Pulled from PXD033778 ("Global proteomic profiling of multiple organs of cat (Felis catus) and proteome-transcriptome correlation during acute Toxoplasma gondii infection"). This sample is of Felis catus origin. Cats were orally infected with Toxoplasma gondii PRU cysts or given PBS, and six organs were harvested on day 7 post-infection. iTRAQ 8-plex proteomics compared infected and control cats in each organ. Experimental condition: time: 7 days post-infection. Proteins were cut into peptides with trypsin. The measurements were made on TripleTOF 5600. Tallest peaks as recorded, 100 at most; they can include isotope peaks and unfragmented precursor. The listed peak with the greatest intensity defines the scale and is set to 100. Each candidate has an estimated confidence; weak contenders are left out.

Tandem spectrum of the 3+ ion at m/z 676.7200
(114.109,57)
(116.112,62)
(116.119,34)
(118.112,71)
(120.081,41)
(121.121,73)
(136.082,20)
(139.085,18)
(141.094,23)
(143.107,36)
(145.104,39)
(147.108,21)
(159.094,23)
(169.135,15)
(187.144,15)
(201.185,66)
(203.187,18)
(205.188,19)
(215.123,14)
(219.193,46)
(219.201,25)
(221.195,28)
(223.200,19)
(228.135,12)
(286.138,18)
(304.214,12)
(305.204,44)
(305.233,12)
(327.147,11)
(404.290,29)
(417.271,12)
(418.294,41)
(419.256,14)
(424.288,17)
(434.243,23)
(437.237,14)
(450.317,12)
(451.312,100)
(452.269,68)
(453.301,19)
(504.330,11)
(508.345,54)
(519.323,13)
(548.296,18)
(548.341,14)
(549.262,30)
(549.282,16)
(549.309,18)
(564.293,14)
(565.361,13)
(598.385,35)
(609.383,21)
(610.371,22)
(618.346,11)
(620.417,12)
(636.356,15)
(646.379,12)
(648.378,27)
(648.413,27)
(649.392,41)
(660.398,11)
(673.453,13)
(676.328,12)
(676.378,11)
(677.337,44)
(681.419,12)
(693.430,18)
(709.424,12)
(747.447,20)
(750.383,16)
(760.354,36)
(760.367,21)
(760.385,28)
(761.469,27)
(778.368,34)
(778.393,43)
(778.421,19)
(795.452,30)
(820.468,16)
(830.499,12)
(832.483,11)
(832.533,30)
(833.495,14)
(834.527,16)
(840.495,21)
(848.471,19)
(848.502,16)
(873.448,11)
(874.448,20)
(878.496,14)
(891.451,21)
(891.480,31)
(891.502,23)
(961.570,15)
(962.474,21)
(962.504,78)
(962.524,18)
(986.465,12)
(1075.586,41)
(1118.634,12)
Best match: [iTRAQ8plex]-EDQTLALLNQFK[iTRAQ8plex]
P(correct): 99%
Modifications: an iTRAQ 8-plex tag on the N-terminus and an iTRAQ 8-plex tag on K12; Elemental formula: C77[13C]14H150N22[15N]2O27; Monoisotopic mass: 2027.1513 Da; Bond coverage: 8 of 11; Protein match: Spliceosome-associated protein CWC27 homolog (CWC27, A0ABI7XWC3); Precursor neutral mass: 2027.138 Da
Assignments: reporter ion 114.11; reporter ion 116.11; reporter ion 116.12; reporter ion 118.11; reporter ion 121.12; y1 451.31; b2 549.28; y2 598.39; y3-NH3 709.42; b4-H2O 760.39; b4 778.39; y4 840.50; b5-H2O 873.45; b5-NH3 874.45; b5 891.48; b6 962.50; b7 1075.59